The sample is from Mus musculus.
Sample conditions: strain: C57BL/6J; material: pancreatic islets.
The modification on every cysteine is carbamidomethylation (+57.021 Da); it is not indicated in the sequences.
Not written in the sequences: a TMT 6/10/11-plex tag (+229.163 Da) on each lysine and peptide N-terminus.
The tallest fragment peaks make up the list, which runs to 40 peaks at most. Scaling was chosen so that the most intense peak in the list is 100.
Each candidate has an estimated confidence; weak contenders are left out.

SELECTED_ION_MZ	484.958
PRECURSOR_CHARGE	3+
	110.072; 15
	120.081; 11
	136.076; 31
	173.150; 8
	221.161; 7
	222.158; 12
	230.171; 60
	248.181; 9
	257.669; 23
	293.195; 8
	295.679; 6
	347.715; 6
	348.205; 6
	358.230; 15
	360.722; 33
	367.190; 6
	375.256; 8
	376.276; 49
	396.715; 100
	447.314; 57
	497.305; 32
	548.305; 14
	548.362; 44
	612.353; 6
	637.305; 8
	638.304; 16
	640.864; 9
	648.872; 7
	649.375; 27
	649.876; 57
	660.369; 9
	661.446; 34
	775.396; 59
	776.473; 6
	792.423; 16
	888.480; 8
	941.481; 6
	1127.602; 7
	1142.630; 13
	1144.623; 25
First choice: QRYN(+0.98)LTAK
P(correct): 0.99
PTMs: deamidation on N4
Chemical formula: C59[13C]8H111N15[15N]2O18
Calculated monoisotopic mass: 1451.8502 Da
Share of listed intensity explained: 62%
Bonds covered: 7 of 7
Source protein: Tripeptidyl-peptidase 1 (Tpp1, O89023)
Taxon: Mus musculus
Order not fixed by the main ion series: none
Peak annotations: 376.276 y1 | 447.314 y2 | 548.362 y3 | 661.446 y4 | 776.473 y5 | 358.230 b1 | 257.669 b2++ | 792.423 b4 | 396.715 b4++ | 497.305 b2-NH3 | 660.369 b3-NH3 | 775.396 b4-NH3 | 888.480 b5-NH3 | 136.076 Y immonium | 230.171 tag ion